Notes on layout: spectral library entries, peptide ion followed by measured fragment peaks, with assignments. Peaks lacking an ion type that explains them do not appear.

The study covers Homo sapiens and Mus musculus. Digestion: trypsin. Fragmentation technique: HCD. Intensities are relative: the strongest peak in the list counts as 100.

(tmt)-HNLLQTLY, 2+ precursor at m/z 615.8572
110.071[5] = immonium H
136.075[9] = immonium Y
182.081[11] = y1
187.143[29] = internal TL-28
202.119[3] = internal QT-28
212.102[32] = internal QT-18
215.138[11] = internal TL
230.113[6] = internal QT
230.169[22] = intact tag
242.149[5] = internal LQ
295.165[9] = y2
325.187[17] = internal LQT-18
343.198[3] = internal LQT
354.223[19] = b4^2
367.228[23] = b1
418.253[29] = b5^2
459.771[44] = b6-18^2
468.776[7] = b6^2
481.271[52] = b2
566.360[17] = a3
594.355[100] = b3
679.445[13] = a4
707.439[97] = b4
807.501[5] = a5
835.495[28] = b5
918.531[18] = b6-18
936.546[5] = b6
Estimated probability: 0.99

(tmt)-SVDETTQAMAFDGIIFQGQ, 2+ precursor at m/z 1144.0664
120.080[71] = immonium F
147.075[22] = y1
186.086[15] = y2-18
187.070[10] = y2-17
203.083[12] = internal AM
204.096[20] = y2
230.112[12] = internal TQ
230.169[61] = intact tag
233.163[22] = internal IF-28
261.158[15] = internal IF
263.101[9] = internal FD
276.133[54] = internal FQ
286.139[16] = internal DGI
314.145[39] = y3-18
315.129[18] = y3-17
317.201[23] = b1
320.123[22] = internal FDG
332.156[17] = y3
333.155[16] = internal FQG
391.158[9] = internal AFDG
416.270[15] = b2
462.198[13] = y4-17
479.223[10] = y4
660.338[48] = b4
743.376[10] = b5-18
761.387[54] = b5
844.423[22] = b6-18
862.436[36] = b6
962.498[21] = a7
972.483[22] = b7-18
990.494[73] = b7
1033.537[10] = a8
1061.529[100] = b8
1192.571[47] = b9
1263.613[31] = b10
1264.612[32] = b10 13C
1525.710[10] = b12
1526.707[14] = b12 13C
1582.726[10] = b13
Estimated probability: 0.90

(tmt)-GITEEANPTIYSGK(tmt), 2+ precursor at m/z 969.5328
136.075[3] = immonium Y
171.113[5] = internal PT-28
181.096[4] = internal PT-18
199.108[4] = internal PT
230.170[100] = intact tag
259.196[7] = a1
287.192[39] = b1
294.179[3] = internal PTI-18
312.194[4] = internal PTI
372.281[35] = a2
376.276[24] = y1
400.276[34] = b2
433.298[30] = y2
501.325[19] = b3
502.321[5] = y3-18
520.330[41] = y3
602.372[12] = a4
630.368[33] = b4
683.394[50] = y4
731.414[19] = a5
759.410[71] = b5
796.480[18] = y5
802.447[9] = a6
830.446[45] = b6
897.520[9] = y6
916.494[13] = a7
926.473[5] = b7-18
927.469[6] = b7-17
944.491[69] = b7
994.580[58] = y7
1108.617[12] = y8
1142.594[15] = b9
1179.662[9] = y9
1237.665[5] = b10-18
Estimated probability: 0.99